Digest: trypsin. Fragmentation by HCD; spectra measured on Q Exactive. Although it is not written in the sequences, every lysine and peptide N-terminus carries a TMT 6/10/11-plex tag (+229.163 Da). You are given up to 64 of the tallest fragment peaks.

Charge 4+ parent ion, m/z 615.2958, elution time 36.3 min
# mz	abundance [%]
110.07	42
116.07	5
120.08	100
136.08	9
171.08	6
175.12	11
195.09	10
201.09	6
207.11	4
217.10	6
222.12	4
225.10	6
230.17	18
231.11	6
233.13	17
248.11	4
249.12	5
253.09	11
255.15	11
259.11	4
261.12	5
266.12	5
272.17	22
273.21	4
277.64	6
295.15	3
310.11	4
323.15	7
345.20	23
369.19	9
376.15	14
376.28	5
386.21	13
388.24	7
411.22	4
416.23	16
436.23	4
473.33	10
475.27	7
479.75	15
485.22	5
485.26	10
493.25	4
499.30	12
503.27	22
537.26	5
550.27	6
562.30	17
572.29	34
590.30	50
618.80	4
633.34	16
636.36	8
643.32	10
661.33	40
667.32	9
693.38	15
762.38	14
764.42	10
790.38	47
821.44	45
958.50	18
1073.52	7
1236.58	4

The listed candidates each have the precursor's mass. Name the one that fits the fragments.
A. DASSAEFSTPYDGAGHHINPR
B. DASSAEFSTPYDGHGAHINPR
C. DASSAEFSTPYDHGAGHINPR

C; DASSAEFSTPYDHGAGHINPR. b and y ions that find a matching peak: 18 for A, 19 for B and 22 for C.

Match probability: 0.99
What each peak is:
175.12 y1
272.17 y2
386.21 y3
499.30 y4
636.36 y5
693.38 y6
764.42 y7
821.44 y8
411.22 y8^2
958.50 y9
479.75 y9^2
1073.52 y10
537.26 y10^2
1236.58 y11
618.80 y11^2
667.32 y12^2
345.20 b1
416.23 b2
503.27 b3
590.30 b4
661.33 b5
790.38 b6
255.15 y2-NH3
369.19 y3-NH3
485.26 b3-H2O
572.29 b4-H2O
643.32 b5-H2O
388.24 a2
475.27 a3
562.30 a4
633.34 a5
762.38 a6
195.09 HG internal
201.09 AE internal
225.10 DH-CO internal
233.13 PY-CO internal
253.09 DH internal
261.12 PY internal
266.12 HGA internal
310.11 DHG internal
323.15 HGAG internal
376.15 PYD internal
110.07 imm H
120.08 imm F
136.08 imm Y
230.17 whole tag